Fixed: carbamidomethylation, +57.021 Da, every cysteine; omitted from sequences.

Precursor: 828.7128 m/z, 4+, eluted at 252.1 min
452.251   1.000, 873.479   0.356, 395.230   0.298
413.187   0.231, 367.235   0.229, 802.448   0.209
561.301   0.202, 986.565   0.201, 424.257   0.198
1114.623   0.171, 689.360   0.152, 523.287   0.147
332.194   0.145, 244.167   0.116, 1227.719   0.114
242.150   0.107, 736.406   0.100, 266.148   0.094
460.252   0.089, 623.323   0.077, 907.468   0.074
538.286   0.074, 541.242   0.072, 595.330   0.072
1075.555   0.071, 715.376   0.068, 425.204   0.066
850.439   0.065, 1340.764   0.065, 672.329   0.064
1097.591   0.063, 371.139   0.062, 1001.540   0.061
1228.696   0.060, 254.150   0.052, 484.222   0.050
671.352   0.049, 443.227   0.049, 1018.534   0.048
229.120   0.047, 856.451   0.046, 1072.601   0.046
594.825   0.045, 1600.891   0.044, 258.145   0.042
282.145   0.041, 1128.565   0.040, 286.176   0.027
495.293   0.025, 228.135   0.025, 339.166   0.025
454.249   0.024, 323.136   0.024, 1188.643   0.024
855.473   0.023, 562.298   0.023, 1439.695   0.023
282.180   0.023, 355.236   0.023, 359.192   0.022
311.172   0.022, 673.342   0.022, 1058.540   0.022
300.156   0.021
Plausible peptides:
- Q(+0.98)GLLGAPPAMPLLNGPALSTALLQLALQTQGQK 85%
Elemental formula: C148H251N39O44S
Theoretical neutral mass: 3310.8323 Da
Mass error: -3.1 ppm
Matched intensity: 62%
Source protein: Ribonucleoprotein PTB-binding 1 (RAVER1, Q8IY67)
Location: 359-391
Residues the ladder does not order: Q1-L3, L4-L22, G31-K33
Peak labels: 332.194 = y3, 460.252 = y4, 561.301 = y5, 689.360 = y6, 802.448 = y7, 873.479 = y8, 986.565 = y9, 1114.623 = y10, 1227.719 = y11, 300.156 = b3, 258.145 = y2-NH3, 443.227 = y4-NH3, 671.352 = y6-H2O, 672.329 = y6-NH3, 855.473 = y8-H2O, 856.451 = y8-NH3, 1097.591 = y10-NH3, 282.145 = b3-H2O, 395.230 = b4-H2O, 452.251 = b5-H2O, 523.287 = b6-H2O, 228.135 = int(LN), 242.150 = int(LQ), 266.148 = int(APP), 282.180 = int(PAL), 286.176 = int(TAL), 355.236 = int(LLQ), 495.293 = int(PLLNG)

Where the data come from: Sample from Homo sapiens. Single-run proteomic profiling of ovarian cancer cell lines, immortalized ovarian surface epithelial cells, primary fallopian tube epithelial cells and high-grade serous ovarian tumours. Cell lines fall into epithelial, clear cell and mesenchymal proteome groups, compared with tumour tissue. The sample: material: cell line; strain: OVCAR5. Proteolytic enzyme: trypsin. Fragmentation by HCD.